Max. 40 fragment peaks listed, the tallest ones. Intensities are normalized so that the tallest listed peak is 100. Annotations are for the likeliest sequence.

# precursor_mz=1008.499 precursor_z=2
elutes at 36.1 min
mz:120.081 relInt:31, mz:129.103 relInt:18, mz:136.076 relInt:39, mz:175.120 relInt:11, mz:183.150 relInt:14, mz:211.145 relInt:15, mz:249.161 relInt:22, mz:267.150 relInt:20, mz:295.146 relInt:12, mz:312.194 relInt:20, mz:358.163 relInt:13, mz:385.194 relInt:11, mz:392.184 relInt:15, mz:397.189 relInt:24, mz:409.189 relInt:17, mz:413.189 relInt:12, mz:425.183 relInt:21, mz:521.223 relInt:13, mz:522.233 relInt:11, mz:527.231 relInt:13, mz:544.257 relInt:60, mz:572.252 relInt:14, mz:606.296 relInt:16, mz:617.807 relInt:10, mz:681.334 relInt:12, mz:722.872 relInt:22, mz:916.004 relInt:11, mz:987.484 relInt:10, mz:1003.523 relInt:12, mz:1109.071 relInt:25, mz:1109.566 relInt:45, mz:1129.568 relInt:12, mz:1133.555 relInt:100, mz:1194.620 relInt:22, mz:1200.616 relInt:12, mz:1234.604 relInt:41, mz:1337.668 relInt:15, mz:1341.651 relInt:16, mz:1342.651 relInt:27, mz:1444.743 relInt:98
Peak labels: 1133.555 y11, 1444.743 y14, 544.257 a5, 1234.604 y12, 136.076 imm(Y), 120.081 imm(F), 722.872 y14++, 425.183 int(FGGY), 267.150 a2, 312.194 int(PIT), 129.103 y1-H2O, 409.189 b4, 606.296 y6, 211.145 int(PI), 183.150 int(PI-CO), 572.252 b5, 295.146 b2, 617.807 y12++
Peptide call: FFGGYPITPSTEIAEGMAK (confidence 90%)
Mods: none; Chemical formula: C93H138N20O28S; Share of listed intensity explained: 61%; Backbone bonds with an ion: 6 of 18; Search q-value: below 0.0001; From protein: 2-oxoglutarate synthase subunit KorA (korA, Q6M1B3); Neutral mass: 2014.983 Da; Residues the ladder does not order: P6-I7, P9-I13, A14-K19
Likely also present: YLDEIGIPDLGKHNLPYIATDSTFGNR (3+, m/z 1007.18): 175.120 y1, 392.184 b3, 521.223 b4, 681.334 y6, 1341.651 y12

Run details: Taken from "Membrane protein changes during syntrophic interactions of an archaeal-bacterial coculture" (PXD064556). The study covers Nitratidesulfovibrio vulgaris str. Hildenborough and Methanococcus maripaludis S2. The sample: material: whole cells; medium: CCMA medium, anaerobic, 37 °C; time: stationary phase. Proteolysis was carried out with trypsin. The fragmentation method was HCD, and the measurements were made on Orbitrap Exploris 480.